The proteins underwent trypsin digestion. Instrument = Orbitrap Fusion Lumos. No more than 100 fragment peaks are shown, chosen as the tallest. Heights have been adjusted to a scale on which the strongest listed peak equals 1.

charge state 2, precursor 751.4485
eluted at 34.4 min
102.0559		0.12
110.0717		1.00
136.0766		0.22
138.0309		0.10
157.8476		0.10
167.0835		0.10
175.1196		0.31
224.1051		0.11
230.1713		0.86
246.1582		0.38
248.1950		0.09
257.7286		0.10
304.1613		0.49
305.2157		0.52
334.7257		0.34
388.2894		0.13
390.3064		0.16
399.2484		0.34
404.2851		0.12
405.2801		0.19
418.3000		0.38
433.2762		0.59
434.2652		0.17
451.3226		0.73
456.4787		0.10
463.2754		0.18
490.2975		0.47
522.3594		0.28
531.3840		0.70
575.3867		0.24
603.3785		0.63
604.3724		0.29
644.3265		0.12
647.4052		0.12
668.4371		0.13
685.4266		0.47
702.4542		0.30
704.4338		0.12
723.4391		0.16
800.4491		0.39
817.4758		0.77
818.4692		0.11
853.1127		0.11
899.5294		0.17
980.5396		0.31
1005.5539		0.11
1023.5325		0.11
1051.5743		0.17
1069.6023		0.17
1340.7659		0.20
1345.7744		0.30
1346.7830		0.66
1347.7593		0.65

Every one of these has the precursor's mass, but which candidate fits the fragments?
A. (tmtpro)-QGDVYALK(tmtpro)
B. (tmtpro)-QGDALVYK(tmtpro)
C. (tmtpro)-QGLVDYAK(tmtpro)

Which one? C, (tmtpro)-QGLVDYAK(tmtpro). Counting the matched b and y ions gives 5 for A, 5 for B and 12 for C.

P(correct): 99%
Identified fragments:
136.0766  imm. Y
305.2157  tag ion
405.2801  a1
433.2762  b1
451.3226  y1
490.2975  b2
522.3594  y2
575.3867  a3
603.3785  b3
685.4266  y3
702.4542  b4
800.4491  y4
817.4758  b5
899.5294  y5
980.5396  b6
1051.5743  b7